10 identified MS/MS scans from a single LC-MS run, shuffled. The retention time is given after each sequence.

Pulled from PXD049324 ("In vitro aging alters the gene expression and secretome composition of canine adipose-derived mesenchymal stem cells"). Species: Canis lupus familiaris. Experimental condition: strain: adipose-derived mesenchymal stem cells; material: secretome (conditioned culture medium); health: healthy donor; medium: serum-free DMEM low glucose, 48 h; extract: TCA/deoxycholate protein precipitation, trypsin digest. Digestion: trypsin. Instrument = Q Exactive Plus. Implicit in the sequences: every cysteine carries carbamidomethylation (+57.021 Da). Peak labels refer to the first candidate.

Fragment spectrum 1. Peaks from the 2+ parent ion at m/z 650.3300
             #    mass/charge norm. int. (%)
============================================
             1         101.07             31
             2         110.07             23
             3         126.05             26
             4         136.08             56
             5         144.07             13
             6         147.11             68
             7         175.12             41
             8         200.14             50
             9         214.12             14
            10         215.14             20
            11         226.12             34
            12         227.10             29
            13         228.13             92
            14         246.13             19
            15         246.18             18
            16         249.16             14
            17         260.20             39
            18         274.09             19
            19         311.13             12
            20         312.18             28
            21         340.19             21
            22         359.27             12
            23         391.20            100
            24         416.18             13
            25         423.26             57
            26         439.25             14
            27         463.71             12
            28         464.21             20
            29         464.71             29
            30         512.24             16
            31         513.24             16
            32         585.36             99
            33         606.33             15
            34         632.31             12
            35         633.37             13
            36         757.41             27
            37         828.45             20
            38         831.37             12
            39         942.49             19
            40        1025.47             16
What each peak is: 147.11 [y1]; 246.18 [y2]; 359.27 [y3]; 585.36 [y5]; 757.41 [y7]; 828.45 [y8]; 942.49 [y9]; 226.12 [b3-H2O]; 340.19 [int(PEI)]; 439.25 [int(PEIV)]
Peptide call: GSVNNAGDPEIVK, 0.99
Recorded at 22.7 min

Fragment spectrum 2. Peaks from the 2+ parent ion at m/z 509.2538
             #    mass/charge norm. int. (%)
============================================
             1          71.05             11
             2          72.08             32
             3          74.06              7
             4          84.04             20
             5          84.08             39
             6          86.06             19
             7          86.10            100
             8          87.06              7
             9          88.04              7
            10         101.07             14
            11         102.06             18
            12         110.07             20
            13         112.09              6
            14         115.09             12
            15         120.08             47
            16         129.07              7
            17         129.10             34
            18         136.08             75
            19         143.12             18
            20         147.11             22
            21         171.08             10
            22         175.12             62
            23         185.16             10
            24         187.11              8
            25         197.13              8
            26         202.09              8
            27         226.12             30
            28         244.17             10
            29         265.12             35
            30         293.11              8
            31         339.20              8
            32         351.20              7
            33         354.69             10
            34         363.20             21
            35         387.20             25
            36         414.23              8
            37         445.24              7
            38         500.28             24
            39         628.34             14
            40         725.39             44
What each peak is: 175.12 [y1]; 387.20 [y3]; 500.28 [y4]; 628.34 [y5]; 725.39 [y6]; 363.20 [y6++]; 293.11 [b2]; 354.69 [y6-NH3++]; 265.12 [a2]; 226.12 [int(PQ)]; 339.20 [int(PQL)]; 84.04 [imm E-H2O]; 86.10 [imm L/I]; 88.04 [imm D]; 101.07 [imm Q]; 102.06 [imm E]; 112.09 [imm R-NH3]; 136.08 [imm Y]
Peptide call: YEPQLPDR, 0.98
Recorded at 28.0 min

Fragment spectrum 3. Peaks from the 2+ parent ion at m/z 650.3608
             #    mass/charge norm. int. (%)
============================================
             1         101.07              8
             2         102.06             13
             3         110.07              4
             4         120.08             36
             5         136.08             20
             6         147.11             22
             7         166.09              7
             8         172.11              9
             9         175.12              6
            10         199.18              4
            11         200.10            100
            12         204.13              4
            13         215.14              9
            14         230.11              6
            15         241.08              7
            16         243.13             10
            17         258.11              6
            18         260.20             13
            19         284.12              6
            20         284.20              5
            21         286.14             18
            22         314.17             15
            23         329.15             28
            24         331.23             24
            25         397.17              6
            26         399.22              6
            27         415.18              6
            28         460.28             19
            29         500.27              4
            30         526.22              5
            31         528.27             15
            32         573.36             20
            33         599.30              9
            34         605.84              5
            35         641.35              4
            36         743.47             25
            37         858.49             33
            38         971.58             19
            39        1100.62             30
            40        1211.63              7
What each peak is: 147.11 [y1]; 260.20 [y2]; 331.23 [y3]; 460.28 [y4]; 573.36 [y5]; 743.47 [y7]; 858.49 [y8]; 971.58 [y9]; 1100.62 [y10]; 200.10 [b2]; 329.15 [b3]; 605.84 [y11-H2O++]; 172.11 [a2]; 641.35 [precursor-H2O++]; 215.14 [int(EL-CO)]; 230.11 [int(QE-CO)]; 243.13 [int(EL)]; 258.11 [int(QE)]; 284.20 [int(GLL)]; 286.14 [int(LDG)]; 314.17 [int(LEA)]; 399.22 [int(LDGL)]; 415.18 [int(ELDG)]; 101.07 [imm Q]; 102.06 [imm E]
Peptide call: AQELDGLLEALK, 0.99
Recorded at 51.6 min

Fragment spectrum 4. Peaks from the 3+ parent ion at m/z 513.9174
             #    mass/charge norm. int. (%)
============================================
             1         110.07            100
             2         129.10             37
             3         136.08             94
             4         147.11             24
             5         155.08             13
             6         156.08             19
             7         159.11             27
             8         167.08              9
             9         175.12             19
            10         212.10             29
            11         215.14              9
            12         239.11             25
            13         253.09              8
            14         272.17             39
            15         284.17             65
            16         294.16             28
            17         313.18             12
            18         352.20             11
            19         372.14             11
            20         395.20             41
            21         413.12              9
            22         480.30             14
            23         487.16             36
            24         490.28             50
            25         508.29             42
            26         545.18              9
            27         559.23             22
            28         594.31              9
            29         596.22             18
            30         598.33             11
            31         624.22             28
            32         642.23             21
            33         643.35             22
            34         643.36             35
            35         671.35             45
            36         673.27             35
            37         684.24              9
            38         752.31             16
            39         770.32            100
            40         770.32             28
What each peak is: 147.11 [y1]; 284.17 [y2]; 559.23 [y4]; 673.27 [y5]; 770.32 [y6]; 294.16 [b3]; 395.20 [b4]; 508.29 [b5]; 671.35 [b6]; 490.28 [b5-H2O]; 129.10 [a2]; 480.30 [a5]; 643.36 [a6]; 212.10 [int(PN)]; 215.14 [int(TL)]; 239.11 [int(HT)]; 253.09 [int(DH)]; 352.20 [int(HTL)]; 372.14 [int(PNC)]; 413.12 [int(CDH)]; 487.16 [int(PNCD)]; 624.22 [int(PNCDH)]; 110.07 [imm H]; 136.08 [imm Y]
Peptide call: GVHTLYVPNCDHK, 0.99
Recorded at 22.8 min

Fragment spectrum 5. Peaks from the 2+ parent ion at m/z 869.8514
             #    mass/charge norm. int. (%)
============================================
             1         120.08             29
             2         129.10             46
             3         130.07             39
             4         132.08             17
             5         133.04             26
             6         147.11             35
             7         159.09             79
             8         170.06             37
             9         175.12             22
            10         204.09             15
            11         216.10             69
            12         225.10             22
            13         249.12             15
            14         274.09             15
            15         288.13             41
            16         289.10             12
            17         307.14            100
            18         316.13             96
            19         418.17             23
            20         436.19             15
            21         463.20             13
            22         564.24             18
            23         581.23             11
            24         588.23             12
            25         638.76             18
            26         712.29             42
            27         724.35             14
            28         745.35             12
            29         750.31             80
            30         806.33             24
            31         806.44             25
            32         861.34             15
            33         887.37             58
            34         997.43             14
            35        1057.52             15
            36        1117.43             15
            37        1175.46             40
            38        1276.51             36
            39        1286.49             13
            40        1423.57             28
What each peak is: 147.11 [y1]; 307.14 [y2]; 436.19 [y3]; 750.31 [y6]; 887.37 [y7]; 1276.51 [y10]; 638.76 [y10++]; 1423.57 [y11]; 712.29 [y11++]; 316.13 [b2]; 463.20 [b3]; 564.24 [b4]; 1175.46 [b9]; 588.23 [b9++]; 129.10 [y1-H2O]; 418.17 [y3-H2O]; 1286.49 [b10-NH3]; 288.13 [a2]; 861.34 [precursor-NH3++]; 249.12 [int(FT)]; 289.10 [int(CQ)]; 120.08 [imm F]; 133.04 [imm C(cam)]; 159.09 [imm W]
Peptide call: WEFTCQHGEQECK, 0.99
Recorded at 27.0 min

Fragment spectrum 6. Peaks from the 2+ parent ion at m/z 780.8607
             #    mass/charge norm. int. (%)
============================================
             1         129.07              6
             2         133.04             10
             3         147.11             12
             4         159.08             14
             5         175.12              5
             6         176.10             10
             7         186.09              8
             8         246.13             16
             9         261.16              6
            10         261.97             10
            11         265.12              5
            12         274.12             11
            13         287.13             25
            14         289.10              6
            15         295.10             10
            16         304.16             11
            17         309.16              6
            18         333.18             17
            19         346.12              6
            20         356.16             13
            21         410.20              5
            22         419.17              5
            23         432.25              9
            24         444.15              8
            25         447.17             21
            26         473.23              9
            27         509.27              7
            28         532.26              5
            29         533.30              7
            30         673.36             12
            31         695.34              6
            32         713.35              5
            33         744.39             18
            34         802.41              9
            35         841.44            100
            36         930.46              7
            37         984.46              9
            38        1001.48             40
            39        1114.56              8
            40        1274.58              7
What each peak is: 147.11 [y1]; 333.18 [y3]; 432.25 [y4]; 533.30 [y5]; 744.39 [y7]; 841.44 [y8]; 1001.48 [y9]; 1114.56 [y10]; 1274.58 [y11]; 159.08 [b2]; 287.13 [b3]; 447.17 [b4]; 419.17 [a4]; 186.09 [int(GQ)]; 246.13 [int(CI-CO)]; 274.12 [int(CI)]; 289.10 [int(QC)]; 309.16 [int(PPN)]; 346.12 [int(GQC)]; 410.20 [int(PPNT)]; 509.27 [int(PPNTV)]; 133.04 [imm C(cam)]
Peptide call: TGQCICPPNTVGEK, 0.99
Recorded at 23.9 min

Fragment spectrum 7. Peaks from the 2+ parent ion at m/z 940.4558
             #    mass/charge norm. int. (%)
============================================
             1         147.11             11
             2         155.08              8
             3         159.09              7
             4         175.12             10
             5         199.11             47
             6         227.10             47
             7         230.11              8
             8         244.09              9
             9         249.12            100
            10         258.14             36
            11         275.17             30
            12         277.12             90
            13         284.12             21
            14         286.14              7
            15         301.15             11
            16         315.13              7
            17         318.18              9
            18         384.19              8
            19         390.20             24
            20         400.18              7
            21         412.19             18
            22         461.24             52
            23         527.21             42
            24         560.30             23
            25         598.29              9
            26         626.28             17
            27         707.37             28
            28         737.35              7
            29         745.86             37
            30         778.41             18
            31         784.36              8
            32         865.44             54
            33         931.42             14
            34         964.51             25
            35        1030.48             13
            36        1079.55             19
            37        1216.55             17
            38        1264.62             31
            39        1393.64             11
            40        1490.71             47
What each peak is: 147.11 [y1]; 275.17 [y2]; 461.24 [y4]; 560.30 [y5]; 707.37 [y6]; 778.41 [y7]; 865.44 [y8]; 964.51 [y9]; 1264.62 [y12]; 745.86 [y14++]; 277.12 [b2]; 390.20 [b3]; 1490.71 [b14]; 258.14 [y2-NH3]; 737.35 [y14-NH3++]; 598.29 [b5-H2O]; 784.36 [b7-NH3]; 249.12 [a2]; 199.11 [int(PE-CO)]; 227.10 [int(PE)]; 244.09 [int(QD)]; 284.12 [int(PEG)]; 286.14 [int(VAD)]; 315.13 [int(EGQ)]; 318.18 [int(AFV)]; 412.19 [int(PEGQ)]; 527.21 [int(PEGQD)]; 626.28 [int(PEGQDV)]
Peptide call: EFLPEGQDVSAFVADQK, 0.99
Recorded at 49.5 min

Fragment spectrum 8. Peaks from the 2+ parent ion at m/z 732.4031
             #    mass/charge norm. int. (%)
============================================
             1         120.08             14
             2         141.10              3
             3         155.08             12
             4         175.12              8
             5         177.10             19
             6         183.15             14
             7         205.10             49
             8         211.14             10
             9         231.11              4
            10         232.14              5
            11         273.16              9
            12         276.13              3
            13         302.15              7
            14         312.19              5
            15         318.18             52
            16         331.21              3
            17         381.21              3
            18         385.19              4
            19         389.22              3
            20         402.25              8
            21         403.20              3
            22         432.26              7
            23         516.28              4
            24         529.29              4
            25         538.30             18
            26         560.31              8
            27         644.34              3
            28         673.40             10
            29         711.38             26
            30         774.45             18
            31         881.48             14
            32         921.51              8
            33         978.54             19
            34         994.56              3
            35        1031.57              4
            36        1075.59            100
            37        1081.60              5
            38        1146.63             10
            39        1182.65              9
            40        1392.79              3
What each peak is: 175.12 [y1]; 232.14 [y2]; 331.21 [y3]; 432.26 [y4]; 560.31 [y5]; 673.40 [y6]; 774.45 [y7]; 921.51 [y8]; 978.54 [y9]; 1075.59 [y10]; 538.30 [y10++]; 1146.63 [y11]; 205.10 [b2]; 318.18 [b3]; 389.22 [b4]; 529.29 [y10-H2O++]; 177.10 [a2]; 155.08 [int(PG)]; 302.15 [int(PGF)]; 403.20 [int(PGFT)]; 516.28 [int(PGFTL)]; 644.34 [int(PGFTLQ)]; 120.08 [imm F]
Peptide call: GFLAPGFTLQTVGR, 0.99
Recorded at 50.8 min

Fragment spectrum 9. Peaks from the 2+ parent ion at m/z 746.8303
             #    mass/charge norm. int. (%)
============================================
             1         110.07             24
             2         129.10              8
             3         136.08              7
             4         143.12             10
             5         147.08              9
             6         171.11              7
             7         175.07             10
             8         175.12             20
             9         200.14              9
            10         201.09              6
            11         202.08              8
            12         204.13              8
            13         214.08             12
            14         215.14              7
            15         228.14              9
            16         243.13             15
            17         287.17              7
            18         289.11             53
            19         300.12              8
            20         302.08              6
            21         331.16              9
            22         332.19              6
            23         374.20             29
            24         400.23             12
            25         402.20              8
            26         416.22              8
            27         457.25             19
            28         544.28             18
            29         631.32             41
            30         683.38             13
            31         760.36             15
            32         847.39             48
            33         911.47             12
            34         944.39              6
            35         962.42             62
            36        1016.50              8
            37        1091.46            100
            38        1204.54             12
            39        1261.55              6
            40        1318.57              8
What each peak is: 175.12 [y1]; 400.23 [y3]; 457.25 [y4]; 544.28 [y5]; 631.32 [y6]; 760.36 [y7]; 847.39 [y8]; 962.42 [y9]; 1091.46 [y10]; 1204.54 [y11]; 175.07 [b2]; 289.11 [b4]; 402.20 [b5]; 214.08 [b3-H2O]; 147.08 [a2]; 374.20 [a5]; 143.12 [int(GI-CO)]; 171.11 [int(GI)]; 202.08 [int(SGG)]; 215.14 [int(IE-CO)]; 228.14 [int(GGI)]; 243.13 [int(IE)]
Peptide call: SSGGIEDSESSGPQR, 0.99
Recorded at 16.4 min

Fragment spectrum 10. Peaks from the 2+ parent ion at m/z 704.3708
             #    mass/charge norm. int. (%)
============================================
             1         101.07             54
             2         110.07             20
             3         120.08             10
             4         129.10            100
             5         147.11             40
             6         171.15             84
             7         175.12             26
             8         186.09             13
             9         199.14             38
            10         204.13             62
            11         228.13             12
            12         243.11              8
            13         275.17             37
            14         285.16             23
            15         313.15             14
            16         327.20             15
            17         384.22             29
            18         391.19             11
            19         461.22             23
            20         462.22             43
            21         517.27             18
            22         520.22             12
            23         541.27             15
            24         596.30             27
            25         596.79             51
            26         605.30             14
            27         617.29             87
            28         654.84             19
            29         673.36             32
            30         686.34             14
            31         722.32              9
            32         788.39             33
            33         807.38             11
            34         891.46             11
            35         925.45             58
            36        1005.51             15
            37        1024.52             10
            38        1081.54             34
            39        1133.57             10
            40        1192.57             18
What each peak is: 147.11 [y1]; 204.13 [y2]; 275.17 [y3]; 517.27 [y5]; 673.36 [y7]; 788.39 [y8]; 925.45 [y9]; 1024.52 [y10]; 1081.54 [y11]; 541.27 [y11++]; 605.30 [y12++]; 654.84 [y13++]; 199.14 [b2]; 327.20 [b3]; 384.22 [b4]; 891.46 [b9]; 1005.51 [b10]; 1133.57 [b11]; 129.10 [y1-H2O]; 1192.57 [y12-NH3]; 596.30 [y12-H2O++]; 596.79 [y12-NH3++]; 171.15 [a2]; 186.09 [int(QG)]; 228.13 [int(VQ)]; 243.11 [int(NQ)]; 285.16 [int(VQG)]; 101.07 [imm Q]; 110.07 [imm H]
Peptide call: VVQGVHDGVNQAGK, 0.99
Recorded at 15.3 min